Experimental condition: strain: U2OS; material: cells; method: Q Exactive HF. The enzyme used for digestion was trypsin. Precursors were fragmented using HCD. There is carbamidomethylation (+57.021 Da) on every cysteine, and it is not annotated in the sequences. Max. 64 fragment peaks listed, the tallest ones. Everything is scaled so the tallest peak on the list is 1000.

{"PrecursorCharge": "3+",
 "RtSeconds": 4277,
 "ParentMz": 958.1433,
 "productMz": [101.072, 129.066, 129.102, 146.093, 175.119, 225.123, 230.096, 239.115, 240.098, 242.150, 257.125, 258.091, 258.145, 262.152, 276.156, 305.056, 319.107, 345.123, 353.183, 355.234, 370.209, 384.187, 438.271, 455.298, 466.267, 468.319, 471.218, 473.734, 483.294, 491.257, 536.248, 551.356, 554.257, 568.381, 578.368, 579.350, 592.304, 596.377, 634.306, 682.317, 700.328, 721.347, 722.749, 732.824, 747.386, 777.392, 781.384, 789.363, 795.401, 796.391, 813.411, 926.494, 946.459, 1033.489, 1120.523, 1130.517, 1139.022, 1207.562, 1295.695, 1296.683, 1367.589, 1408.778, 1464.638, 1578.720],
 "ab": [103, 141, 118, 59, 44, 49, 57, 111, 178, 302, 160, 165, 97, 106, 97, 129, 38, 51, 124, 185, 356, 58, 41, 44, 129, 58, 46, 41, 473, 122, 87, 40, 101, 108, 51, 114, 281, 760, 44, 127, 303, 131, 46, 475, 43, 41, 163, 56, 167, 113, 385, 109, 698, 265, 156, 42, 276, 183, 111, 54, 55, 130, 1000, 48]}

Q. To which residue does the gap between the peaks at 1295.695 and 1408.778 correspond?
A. Difference 113.083, in line with leucine or isoleucine (L/I) (residue mass 113.084).

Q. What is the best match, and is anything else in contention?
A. {"LQQLLPASQSTQLPCSSSPQETTQSR": 0.99}

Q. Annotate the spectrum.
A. 175.12 (y1); 262.15 (y2); 491.26 (y4); 592.30 (y5); 721.35 (y6); 946.46 (y8); 473.73 (y8++); 1033.49 (y9); 1120.52 (y10); 1207.56 (y11); 1367.59 (y12); 1464.64 (y13); 732.82 (y13++); 789.36 (y14++); 1139.02 (y21++); 242.15 (b2); 370.21 (b3); 483.29 (b4); 596.38 (b5); 1295.70 (b12); 1408.78 (b13); 1130.52 (y21-NH3++); 225.12 (b2-NH3); 353.18 (b3-NH3); 466.27 (b4-NH3); 578.37 (b5-H2O); 579.35 (b5-NH3); 455.30 (a4); 568.38 (a5); 230.10 (internal-PC-CO); 257.13 (internal-QQ); 258.09 (internal-PC); 345.12 (internal-PCS); 355.23 (internal-QLL); 384.19 (internal-PASQ); 471.22 (internal-PASQS); 101.07 (Q immonium)

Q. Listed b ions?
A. b2, b3, b4, b5, b12 and b13.

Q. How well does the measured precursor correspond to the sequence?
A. That is an error of +1.7 ppm, since the calculated m/z is 958.1417.

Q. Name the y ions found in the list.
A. y1, y2, y4, y5, y6, y8, y9, y10, y11, y12, y13, y14 and y21.